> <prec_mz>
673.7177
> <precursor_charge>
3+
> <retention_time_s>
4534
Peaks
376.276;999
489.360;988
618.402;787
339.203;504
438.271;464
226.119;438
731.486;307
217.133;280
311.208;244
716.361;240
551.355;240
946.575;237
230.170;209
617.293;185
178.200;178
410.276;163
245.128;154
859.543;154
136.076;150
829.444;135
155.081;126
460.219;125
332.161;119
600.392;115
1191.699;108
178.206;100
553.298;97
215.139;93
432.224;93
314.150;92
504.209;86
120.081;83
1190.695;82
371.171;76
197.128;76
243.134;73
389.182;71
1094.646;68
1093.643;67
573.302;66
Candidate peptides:
1. YDPGALVIPFSGALELK[TMT6plex] - very strong
Formula: C93[13C]4H152N19[15N]O26 | Mass error: +1.1 ppm | Protein: Obg-like ATPase 1 (Ola1, Q9CZ30) | Organism: Mus musculus | Observed mass: 2018.131 Da
Annotated peaks: 120.081: imm. F, 136.076: imm. Y, 155.081: internal PG, 215.139: internal LE-CO, 217.133: internal PF-CO, 226.119: internal PGA, 230.170: intact tag, 243.134: internal LE, 245.128: internal PF, 314.150: internal PFS-H2O, 332.161: internal PFS, 339.203: internal PGAL, 376.276: y1, 389.182: internal PFSG, 438.271: internal PGALV, 460.219: internal PFSGA, 489.360: y2, 504.209: b5, 551.355: internal PGALVI, 573.302: internal PFSGAL, 600.392: y3-H2O, 617.293: b6, 618.402: y3, 716.361: b7, 731.486: y4, 829.444: b8, 859.543: y6, 946.575: y7, 1093.643: y8, 1094.646: y8 13C, 1190.695: y9, 1191.699: y9 13C

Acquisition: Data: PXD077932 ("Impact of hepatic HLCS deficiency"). Organism of origin: Mus musculus. Experimental condition: run type: fraction series; material: liver; genotype: Hlcs floxed; time: 24 h fasted; tmt mix: eGFP-injected control and iCre-injected Hlcs liver knockout; fraction: 7. Proteolytic enzyme: trypsin. Acquired on Orbitrap Fusion Lumos with HCD.